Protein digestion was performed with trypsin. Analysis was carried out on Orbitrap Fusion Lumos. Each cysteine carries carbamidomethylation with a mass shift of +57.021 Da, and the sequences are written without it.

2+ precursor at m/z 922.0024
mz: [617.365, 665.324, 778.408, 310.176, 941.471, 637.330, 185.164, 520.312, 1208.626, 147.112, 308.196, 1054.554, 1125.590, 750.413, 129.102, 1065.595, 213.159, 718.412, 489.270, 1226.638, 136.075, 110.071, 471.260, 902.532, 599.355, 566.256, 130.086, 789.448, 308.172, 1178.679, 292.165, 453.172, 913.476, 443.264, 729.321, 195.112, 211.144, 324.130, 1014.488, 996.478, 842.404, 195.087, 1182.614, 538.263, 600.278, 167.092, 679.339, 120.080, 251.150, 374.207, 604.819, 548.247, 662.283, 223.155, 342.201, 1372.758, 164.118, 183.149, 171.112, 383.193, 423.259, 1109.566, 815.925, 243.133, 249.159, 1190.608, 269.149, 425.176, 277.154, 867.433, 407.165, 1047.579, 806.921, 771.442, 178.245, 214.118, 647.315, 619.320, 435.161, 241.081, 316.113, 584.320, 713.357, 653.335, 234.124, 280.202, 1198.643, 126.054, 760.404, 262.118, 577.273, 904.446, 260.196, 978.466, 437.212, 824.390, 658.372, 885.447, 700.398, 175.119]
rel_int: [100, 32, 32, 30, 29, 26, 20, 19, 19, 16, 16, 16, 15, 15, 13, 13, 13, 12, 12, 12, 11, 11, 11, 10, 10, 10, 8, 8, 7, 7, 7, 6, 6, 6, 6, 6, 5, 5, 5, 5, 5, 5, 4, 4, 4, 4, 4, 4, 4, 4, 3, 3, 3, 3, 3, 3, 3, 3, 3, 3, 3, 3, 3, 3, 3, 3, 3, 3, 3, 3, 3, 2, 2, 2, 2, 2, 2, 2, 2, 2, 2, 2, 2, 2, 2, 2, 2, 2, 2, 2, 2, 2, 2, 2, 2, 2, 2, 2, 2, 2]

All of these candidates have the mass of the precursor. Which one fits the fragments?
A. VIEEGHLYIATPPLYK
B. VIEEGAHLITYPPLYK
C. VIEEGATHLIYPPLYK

A, peptide VIEEGHLYIATPPLYK. Matched b and y ions per candidate: 21 for A, 11 for B and 11 for C.

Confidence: 99%
Matched peaks: 147.112 y1; 310.176 y2; 423.259 y3; 520.312 y4; 617.365 y5; 718.412 y6; 789.448 y7; 902.532 y8; 1065.595 y9; 1178.679 y10; 658.372 y11++; 1372.758 y12; 815.925 y14++; 213.159 b2; 342.201 b3; 665.324 b6; 778.408 b7; 941.471 b8; 1054.554 b9; 1125.590 b10; 1226.638 b11; 129.102 y1-H2O; 130.086 y1-NH3; 292.165 y2-H2O; 700.398 y6-H2O; 771.442 y7-H2O; 1047.579 y9-H2O; 806.921 y14-H2O++; 647.315 b6-H2O; 760.404 b7-H2O; 1208.626 b11-H2O; 604.819 b11-H2O++; 185.164 a2; 637.330 a6; 750.413 a7; 913.476 a8; 1198.643 a11; 167.092 int GH-CO; 183.149 int PL-CO; 195.087 int GH; 195.112 int PP; 211.144 int PL; 223.155 int HL-CO; 243.133 int IE; 249.159 int LY-CO; 251.150 int HL; 277.154 int LY; 308.172 int GHL; 308.196 int PPL; 316.113 int EEG; 324.130 int EGH; 374.207 int PLY; 437.212 int EGHL; 453.172 int EEGH; 471.260 int PPLY; 110.071 immonium H; 136.075 immonium Y